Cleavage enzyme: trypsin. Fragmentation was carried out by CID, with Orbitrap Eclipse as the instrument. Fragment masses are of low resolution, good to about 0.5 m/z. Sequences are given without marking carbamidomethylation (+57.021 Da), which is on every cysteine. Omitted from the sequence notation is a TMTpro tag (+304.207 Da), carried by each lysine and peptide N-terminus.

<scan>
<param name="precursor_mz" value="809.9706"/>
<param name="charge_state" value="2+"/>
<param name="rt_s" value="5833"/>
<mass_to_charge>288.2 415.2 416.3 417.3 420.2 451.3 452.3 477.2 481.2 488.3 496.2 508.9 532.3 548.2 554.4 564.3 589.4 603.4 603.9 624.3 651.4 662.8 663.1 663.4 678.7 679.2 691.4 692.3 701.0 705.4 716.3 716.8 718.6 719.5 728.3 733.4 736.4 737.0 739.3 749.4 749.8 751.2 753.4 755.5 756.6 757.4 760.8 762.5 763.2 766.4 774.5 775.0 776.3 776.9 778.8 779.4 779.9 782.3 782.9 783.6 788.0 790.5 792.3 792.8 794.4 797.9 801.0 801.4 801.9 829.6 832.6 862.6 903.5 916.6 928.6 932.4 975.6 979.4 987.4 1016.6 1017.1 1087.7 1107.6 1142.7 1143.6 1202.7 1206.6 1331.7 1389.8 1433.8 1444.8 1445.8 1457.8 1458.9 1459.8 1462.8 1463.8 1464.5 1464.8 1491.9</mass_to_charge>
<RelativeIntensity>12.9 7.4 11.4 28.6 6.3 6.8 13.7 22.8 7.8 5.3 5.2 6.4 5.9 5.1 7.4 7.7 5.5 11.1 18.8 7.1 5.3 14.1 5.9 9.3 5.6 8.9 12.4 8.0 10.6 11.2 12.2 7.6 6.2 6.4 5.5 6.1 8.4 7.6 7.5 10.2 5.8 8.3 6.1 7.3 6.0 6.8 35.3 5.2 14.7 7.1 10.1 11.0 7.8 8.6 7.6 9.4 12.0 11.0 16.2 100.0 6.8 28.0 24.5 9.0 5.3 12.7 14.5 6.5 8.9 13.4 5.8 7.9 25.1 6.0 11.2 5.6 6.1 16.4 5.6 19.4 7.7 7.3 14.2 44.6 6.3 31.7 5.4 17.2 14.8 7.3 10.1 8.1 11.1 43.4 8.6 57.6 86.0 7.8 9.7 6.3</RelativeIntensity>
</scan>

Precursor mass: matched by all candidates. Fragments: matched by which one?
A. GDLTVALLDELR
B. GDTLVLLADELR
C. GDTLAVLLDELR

The answer is B. In terms of matched b and y ions, the counts are 14 for A, 18 for B and 12 for C.

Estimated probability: 99%
Annotation: y2 288.2 | y7 2+ 415.2 | y3 417.3 | b2 477.2 | y4 532.3 | y5 603.4 | a4 663.4 | b4 691.4 | y6 716.3 | a5 762.5 | b5 790.5 | p-H2O 2+ 801.0 | y7 829.6 | b6 903.5 | y8 928.6 | b7 1016.6 | b8 1087.7 | y10 1142.7 | y10 iso1 1143.6 | b9 1202.7 | b10 1331.7 | b11 1444.8 | b11 iso1 1445.8